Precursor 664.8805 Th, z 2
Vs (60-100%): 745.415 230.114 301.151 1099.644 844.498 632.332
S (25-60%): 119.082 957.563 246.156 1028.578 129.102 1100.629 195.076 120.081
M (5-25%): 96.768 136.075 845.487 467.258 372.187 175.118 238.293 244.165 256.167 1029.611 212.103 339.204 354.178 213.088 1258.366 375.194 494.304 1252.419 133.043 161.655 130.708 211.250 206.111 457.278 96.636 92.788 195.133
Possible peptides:
  TQAALVLGSLEAR (99%)
Modifications: none | Mass error: +0.4 ppm | Backbone bonds with an ion: 9 of 12 | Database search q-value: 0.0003 | Measured neutral mass: 1327.746 Da | Order not shown by the fragments: T1-Q2, G8-L10
Ions assigned:
m/z 175.118: y1
m/z 246.156: y2
m/z 375.194: y3
m/z 632.332: y6
m/z 745.415: y7
m/z 844.498: y8
m/z 957.563: y9
m/z 1099.644: y11
m/z 230.114: b2
m/z 301.151: b3
m/z 372.187: b4
m/z 212.103: b2-H2O
m/z 213.088: b2-NH3
m/z 354.178: b4-H2O
m/z 467.258: b5-H2O
m/z 256.167: internal-AAL

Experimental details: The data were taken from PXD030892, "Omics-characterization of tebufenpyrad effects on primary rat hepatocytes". The sample comes from Rattus norvegicus. Cells lysed in IP lysis buffer; media proteins acetone-precipitated; urea denaturation, TCEP reduction, iodoacetamide alkylation, trypsin digestion, C18 tip desalting; LC-MS/MS on Q Exactive. Experimental condition: treatment: vehicle (DMSO); dose: 0 µM (1% DMSO); time: 24 h. The digesting enzyme was trypsin. Instrument | Q Exactive.